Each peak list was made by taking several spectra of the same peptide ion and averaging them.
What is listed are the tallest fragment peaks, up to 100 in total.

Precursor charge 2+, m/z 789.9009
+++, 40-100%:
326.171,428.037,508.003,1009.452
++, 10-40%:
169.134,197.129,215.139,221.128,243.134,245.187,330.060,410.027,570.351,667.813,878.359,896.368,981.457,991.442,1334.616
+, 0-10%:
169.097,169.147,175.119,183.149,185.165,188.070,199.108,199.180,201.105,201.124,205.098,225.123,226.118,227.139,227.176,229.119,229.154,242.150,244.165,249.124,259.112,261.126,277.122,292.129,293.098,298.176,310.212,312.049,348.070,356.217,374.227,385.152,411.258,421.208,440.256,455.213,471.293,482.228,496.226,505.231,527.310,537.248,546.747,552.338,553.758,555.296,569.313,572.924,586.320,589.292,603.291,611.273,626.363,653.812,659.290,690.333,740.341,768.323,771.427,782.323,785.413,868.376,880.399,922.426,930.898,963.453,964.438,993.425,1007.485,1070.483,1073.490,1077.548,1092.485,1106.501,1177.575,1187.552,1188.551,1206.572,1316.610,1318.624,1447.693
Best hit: ELC[Carbamidomethyl]QNHNIPVELI [99%]
PTMs: carbamidomethylation on C3; Elemental formula: C68H111N19O22S; Calculated monoisotopic mass: 1577.7872 Da; Protein: PTS system galactitol-specific EIIB component (gatB, P37188); Location: 25-37; Order taken from the database: E1-L2, C3-H6
Fragment matches: 245.187 = y2 +LI; 374.227 = y3 +E; 570.351 = y5 +PV; 243.134 = b2 +EL; 782.323 = b6; 896.368 = b7 +N; 1009.452 = b8 +I; 505.231 = b8(2+); 1106.501 = b9 +P; 553.758 = b9(2+); 603.291 = b10(2+) +V; 1334.616 = b11 +E; 667.813 = b11(2+); 1447.693 = b12 +L; 227.176 = y2-H2O; 356.217 = y3-H2O; 552.338 = y5-H2O; 225.123 = b2-H2O; 385.152 = b3-H2O; 878.359 = b7-H2O; 991.442 = b8-H2O; 496.226 = b8-H2O(2+); 1187.552 = b10-H2O; 1188.551 = b10-NH3; 1316.610 = b11-H2O; 659.290 = b11-NH3(2+); 215.139 = a2; 868.376 = a7; 981.457 = a8; 169.134 = int(PV-CO); 197.129 = int(PV); 201.124 = int(VE-CO); 229.119 = int(VE); 310.212 = int(IPV); 326.171 = int(PVE)

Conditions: The material is from Escherichia coli. Fragmentation: HCD.